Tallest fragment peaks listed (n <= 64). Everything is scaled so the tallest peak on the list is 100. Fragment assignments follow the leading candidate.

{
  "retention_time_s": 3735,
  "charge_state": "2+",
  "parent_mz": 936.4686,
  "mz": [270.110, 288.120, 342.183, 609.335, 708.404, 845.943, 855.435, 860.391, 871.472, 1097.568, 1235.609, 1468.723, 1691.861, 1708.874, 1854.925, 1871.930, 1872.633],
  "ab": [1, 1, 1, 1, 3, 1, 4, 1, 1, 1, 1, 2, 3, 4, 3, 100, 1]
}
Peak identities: 1871.93 [p]
Possible identities:
- PEESSPRRTPQSIPYQ - uncertain, 60%

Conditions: Protease: Asp-N. Acquisition instrument: timsTOF fleX MALDI-2.